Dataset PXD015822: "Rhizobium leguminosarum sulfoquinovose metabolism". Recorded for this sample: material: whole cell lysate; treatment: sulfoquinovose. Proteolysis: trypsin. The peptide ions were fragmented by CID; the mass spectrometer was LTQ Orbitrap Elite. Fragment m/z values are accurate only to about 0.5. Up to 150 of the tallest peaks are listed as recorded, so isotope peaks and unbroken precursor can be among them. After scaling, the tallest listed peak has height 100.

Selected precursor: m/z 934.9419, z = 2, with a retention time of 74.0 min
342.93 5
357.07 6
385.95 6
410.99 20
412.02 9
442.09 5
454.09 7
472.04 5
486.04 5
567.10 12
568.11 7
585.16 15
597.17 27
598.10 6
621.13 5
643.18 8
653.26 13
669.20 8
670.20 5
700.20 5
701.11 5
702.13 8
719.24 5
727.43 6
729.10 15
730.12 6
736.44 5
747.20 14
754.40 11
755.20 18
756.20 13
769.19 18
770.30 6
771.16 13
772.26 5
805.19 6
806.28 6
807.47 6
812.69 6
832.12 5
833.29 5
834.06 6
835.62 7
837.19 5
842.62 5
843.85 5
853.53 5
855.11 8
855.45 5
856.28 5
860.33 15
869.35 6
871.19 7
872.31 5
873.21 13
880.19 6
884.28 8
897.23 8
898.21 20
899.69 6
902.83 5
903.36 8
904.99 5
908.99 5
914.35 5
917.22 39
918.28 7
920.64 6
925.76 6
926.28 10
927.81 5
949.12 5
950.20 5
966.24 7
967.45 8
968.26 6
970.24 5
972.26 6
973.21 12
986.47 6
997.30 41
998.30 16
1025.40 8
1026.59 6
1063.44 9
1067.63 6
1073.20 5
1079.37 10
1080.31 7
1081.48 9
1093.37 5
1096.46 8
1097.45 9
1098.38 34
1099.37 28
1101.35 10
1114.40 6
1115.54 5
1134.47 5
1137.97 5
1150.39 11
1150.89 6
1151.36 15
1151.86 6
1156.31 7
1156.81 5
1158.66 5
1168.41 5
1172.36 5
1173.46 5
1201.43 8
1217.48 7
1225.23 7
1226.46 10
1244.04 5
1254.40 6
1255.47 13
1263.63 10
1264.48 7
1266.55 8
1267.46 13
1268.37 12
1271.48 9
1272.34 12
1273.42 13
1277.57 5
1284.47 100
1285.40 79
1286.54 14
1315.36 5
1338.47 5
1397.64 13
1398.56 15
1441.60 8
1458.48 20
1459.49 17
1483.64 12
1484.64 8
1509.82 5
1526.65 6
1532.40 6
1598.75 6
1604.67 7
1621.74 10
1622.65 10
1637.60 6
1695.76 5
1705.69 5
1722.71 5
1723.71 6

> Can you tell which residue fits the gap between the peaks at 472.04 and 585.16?
Spacing 113.12 -> leucine or isoleucine (L/I), residue mass 113.08.

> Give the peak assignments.
410.99 y(3), 454.09 b(4)-H2O, 472.04 b(4), 567.10 b(5)-H2O, 585.16 b(5), 597.17 y(4), 598.10 y(4) iso1, 755.20 y(6), 771.16 b(6), 772.26 b(6) iso1, 872.31 b(7), 997.30 y(8), 998.30 y(8) iso1, 1096.46 b(9)-H2O, 1098.38 y(9), 1099.37 y(9) iso1, 1114.40 b(9), 1115.54 b(9) iso1, 1173.46 a(10), 1201.43 b(10), 1254.40 b(11)-H2O, 1255.47 b(11)-NH3, 1267.46 y(10)-NH3, 1268.37 y(10)-NH3 iso1, 1272.34 b(11), 1284.47 y(10), 1285.40 y(10) iso1, 1397.64 y(11), 1458.48 b(12), 1459.49 b(12) iso1, 1705.69 b(14)-NH3

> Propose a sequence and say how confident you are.
1. EVDQIWTNQSAWYTK	very strong

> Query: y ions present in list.
y3, y4, y6, y8, y9, y10 and y11.